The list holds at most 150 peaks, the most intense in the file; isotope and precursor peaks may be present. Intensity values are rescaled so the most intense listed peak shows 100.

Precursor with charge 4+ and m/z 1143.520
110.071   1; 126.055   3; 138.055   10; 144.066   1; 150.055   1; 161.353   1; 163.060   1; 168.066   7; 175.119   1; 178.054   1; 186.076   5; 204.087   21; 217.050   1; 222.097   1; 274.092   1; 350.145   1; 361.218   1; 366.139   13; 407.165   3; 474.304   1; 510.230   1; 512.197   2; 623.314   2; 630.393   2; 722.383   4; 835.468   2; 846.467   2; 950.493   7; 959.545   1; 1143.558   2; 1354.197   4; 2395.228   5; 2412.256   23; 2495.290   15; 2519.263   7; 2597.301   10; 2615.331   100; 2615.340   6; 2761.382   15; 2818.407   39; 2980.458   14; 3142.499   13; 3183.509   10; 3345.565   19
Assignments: Y1 at 2615.331, Y2 at 2818.407, Y0 at 2412.256, HexNAc oxonium at 204.087, Y1+Fuc at 2761.382, Y3 at 2980.458, HexHexNAc oxonium at 366.139, Y4 at 3142.499, HexNAc fragment oxonium at 138.055, b9 at 950.493, HexNAc-2H2O oxonium at 168.066, HexNAc-H2O oxonium at 186.076, b7 at 722.383, y8 at 846.467, b6 at 623.314, HexHexNAcFuc oxonium at 512.197, y6 at 630.393, b8 at 835.468, y9 at 959.545, HexNAc fragment oxonium at 144.066
Match: HGESVLVLDKC(+57.02)TNLSEGVLSVR plus an N-glycan near 2159 Da; its composition is open
Assignment confidence: highly likely, 90%
Not ruled out: none
Measured neutral mass: 4570.051 Da

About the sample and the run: Species sampled: Homo sapiens. Quality control of a purified recombinant human EXT1-EXT2 heparan sulfate polymerase complex, secreted from FreeStyle 293-F cells, before cryo-EM structure determination. A single proteomic run of the purified protein was made to confirm its composition. Purified EXT1-EXT2 complex separated by SDS-PAGE, in-gel trypsin digestion; nanoLC (Reprosil C18, 50 min gradient) coupled to Q Exactive Plus, data-dependent top-10 HCD, positive mode. Conditions of this sample: strain: FreeStyle 293-F; material: purified recombinant protein complex (EXT1-EXT2); genotype: co-expression of N-terminally truncated EXT1 and EXT2 (His-tagged, secreted); extract: in-gel trypsin digest. Protease used: trypsin.